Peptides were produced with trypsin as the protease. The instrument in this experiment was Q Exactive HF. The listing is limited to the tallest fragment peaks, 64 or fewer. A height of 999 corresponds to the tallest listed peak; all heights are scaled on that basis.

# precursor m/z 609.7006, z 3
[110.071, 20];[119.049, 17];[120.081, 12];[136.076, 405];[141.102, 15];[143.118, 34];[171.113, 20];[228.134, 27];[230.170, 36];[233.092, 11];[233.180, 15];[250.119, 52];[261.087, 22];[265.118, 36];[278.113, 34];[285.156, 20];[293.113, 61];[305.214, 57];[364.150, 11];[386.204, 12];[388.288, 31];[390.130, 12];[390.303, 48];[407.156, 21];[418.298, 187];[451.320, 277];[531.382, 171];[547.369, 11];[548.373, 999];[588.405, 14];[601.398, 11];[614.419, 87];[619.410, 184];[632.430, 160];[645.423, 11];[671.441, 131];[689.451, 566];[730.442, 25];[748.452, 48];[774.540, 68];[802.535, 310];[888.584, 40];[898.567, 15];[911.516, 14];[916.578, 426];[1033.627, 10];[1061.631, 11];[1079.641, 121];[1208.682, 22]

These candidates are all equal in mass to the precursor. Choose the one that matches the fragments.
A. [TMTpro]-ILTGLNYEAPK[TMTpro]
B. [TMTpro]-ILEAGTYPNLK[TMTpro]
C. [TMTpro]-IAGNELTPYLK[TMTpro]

Option A: [TMTpro]-ILTGLNYEAPK[TMTpro].

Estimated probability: 99%
Ions assigned: y1 +K[TMTpro] = 451.320 | y2 +P = 548.373 | y3 +A = 619.410 | y4 +E = 748.452 | y5 +Y = 911.516 | b1 +[TMTpro]-I = 418.298 | b2 +L = 531.382 | b3 +T = 632.430 | b4 +G = 689.451 | b5 +L = 802.535 | b6 +N = 916.578 | b7 +Y = 1079.641 | b8 +E = 1208.682 | y3-H2O = 601.398 | y4-H2O = 730.442 | b3-H2O = 614.419 | b4-H2O = 671.441 | b6-H2O = 898.567 | b7-H2O = 1061.631 | a1 = 390.303 | a5 = 774.540 | a6 = 888.584 | internal GL-CO = 143.118 | internal GL = 171.113 | internal LN = 228.134 | internal NY-CO = 250.119 | internal YE-CO = 265.118 | internal NY = 278.113 | internal GLN = 285.156 | internal YE = 293.113 | internal YEA = 364.150 | internal TGLN = 386.204 | internal NYE = 407.156 | immonium Y = 136.076 | cleaved tag = 305.214